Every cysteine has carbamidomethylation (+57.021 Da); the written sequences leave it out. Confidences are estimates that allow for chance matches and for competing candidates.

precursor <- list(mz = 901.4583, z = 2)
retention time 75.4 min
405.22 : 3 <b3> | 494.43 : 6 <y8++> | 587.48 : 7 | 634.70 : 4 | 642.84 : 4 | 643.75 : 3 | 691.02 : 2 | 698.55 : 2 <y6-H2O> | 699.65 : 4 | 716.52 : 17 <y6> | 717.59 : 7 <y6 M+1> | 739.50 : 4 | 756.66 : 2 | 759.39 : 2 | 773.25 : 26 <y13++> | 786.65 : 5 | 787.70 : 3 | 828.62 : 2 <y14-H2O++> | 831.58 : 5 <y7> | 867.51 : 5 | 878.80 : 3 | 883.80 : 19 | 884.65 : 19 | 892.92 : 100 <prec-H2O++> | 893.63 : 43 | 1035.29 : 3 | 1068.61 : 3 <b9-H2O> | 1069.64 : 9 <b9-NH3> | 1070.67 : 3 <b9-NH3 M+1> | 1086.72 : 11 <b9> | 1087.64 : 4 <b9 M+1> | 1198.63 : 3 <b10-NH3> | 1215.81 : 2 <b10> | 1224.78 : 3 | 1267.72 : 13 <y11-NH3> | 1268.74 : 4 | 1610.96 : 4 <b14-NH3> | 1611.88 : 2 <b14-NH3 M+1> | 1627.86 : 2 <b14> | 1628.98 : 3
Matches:
1. QEFIPAERDEALVER, probability 99%
Chemical formula: C78H124N22O27
Mass error: +0.8 ppm
Bonds covered: 7 of 14
Protein's organism: Staphylococcus aureus
Measured neutral mass: 1800.902 Da
Residues the ladder does not order: Q1-E2, I4-E7, A11-E14

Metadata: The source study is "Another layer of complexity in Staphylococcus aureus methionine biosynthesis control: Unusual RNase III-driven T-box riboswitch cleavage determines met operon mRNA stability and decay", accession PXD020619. This sample is of Staphylococcus aureus subsp. aureus str. Newman origin. The digest was prepared with trypsin. Method used for fragmentation: CID. MS2 resolution: low (0.5 m/z tolerance).